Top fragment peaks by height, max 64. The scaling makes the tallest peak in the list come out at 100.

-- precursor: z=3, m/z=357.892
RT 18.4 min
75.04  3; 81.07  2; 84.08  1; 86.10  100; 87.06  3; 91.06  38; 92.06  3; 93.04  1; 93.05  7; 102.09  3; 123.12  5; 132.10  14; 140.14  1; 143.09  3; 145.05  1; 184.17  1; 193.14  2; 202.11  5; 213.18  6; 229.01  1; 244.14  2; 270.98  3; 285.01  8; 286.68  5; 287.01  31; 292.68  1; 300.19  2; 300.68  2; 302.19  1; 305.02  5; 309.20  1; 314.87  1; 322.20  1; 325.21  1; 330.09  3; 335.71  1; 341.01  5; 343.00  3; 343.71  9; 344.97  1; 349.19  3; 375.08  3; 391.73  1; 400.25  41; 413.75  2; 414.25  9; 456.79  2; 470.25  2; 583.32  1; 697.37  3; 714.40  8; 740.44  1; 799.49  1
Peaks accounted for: y1 at 132.10 | b3 at 400.25 | b4 2+ at 244.14 | b5 2+ at 300.68 | b6 at 714.40 | b7 2+ at 414.25 | b4-NH3 at 470.25 | b5-NH3 at 583.32 | b6-NH3 at 697.37 | b6-NH3 2+ at 349.19 | imm(L/I) at 86.10 | imm(N) at 87.06
Proposed peptides:
* RRSSINILL 0.99
Mods: none; Theoretical neutral mass: 1070.6560 Da; Matched intensity: 51%; Bonds covered: 6 of 8; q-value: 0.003; Measured neutral mass: 1070.654 Da

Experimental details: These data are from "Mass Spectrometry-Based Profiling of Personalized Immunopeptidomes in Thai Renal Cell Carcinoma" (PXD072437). The sample was obtained from Homo sapiens. Sample details: material: kidney tumour tissue; clinical group: renal cell carcinoma; extract: HLA class I immunopeptides (W6/32 immunoprecipitation); fraction: 5. These peptides were analyzed without prior protease digestion. What were the spectra measured on? Q Exactive HF.